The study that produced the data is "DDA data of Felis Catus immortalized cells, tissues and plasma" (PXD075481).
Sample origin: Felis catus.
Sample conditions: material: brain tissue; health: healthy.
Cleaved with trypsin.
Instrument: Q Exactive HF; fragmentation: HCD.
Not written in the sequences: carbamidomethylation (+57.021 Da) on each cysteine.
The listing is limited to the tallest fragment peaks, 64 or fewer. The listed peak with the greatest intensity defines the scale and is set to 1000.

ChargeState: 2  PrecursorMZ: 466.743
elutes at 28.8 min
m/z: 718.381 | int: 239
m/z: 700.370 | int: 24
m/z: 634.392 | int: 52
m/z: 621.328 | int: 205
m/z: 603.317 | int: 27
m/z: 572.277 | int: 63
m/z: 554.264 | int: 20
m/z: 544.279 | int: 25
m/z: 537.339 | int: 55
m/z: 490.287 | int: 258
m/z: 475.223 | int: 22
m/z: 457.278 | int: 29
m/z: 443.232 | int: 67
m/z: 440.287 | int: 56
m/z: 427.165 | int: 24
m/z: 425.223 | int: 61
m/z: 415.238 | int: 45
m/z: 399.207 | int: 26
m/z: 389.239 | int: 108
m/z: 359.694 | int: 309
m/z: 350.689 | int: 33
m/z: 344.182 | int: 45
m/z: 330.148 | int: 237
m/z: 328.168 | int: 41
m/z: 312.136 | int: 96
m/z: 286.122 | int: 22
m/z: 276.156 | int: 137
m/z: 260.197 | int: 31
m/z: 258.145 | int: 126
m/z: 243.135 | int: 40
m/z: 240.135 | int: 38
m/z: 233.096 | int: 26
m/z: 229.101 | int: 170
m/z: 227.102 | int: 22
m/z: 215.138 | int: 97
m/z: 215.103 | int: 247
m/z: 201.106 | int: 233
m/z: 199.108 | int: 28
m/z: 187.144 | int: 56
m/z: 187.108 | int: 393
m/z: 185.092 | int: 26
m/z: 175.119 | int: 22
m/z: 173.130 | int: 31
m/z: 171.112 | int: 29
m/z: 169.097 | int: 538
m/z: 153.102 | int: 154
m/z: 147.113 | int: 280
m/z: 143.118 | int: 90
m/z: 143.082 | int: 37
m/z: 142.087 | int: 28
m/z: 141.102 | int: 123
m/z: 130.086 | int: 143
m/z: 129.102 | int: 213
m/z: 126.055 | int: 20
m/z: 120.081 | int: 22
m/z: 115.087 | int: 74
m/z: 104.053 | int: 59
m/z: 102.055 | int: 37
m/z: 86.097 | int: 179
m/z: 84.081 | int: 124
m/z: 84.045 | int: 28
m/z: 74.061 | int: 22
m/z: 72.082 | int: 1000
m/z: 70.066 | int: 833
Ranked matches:
- VDPMTLEK 0.99
Elemental formula: C40H69N9O14S; Intensity explained: 78%; Cleavages seen: 6 of 7; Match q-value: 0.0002; Protein: G protein-regulated inducer of neurite outgrowth C-terminal domain-containing protein (GPRIN1, A0ABI7ZHQ7); Protein positions: 537-544; Stretches of unproven order: V1-D2
Peak annotations:
y1	147.113
y2	276.156
y3	389.239
y4	490.287
y5	621.328
y6	718.381
y6 2+	359.694
b2	215.103
y1-H2O	129.102
y1-NH3	130.086
y2-H2O	258.145
y5-H2O	603.317
y6-H2O	700.370
y6-H2O 2+	350.689
a2	187.108
int. TL-CO	187.144
int. PM-CO	201.106
int. TL	215.138
int. PM	229.101
int. MT	233.096
int. LE	243.135
int. PMT-H2O	312.136
int. PMT	330.148
int. TLE	344.182
int. PMTL	443.232
int. MTLE	475.223
int. PMTLE	572.277
imm. P	70.066
imm. V	72.082
imm. T	74.061
imm. E-H2O	84.045
imm. K-NH3	84.081
imm. L/I	86.097
imm. E	102.055
imm. M	104.053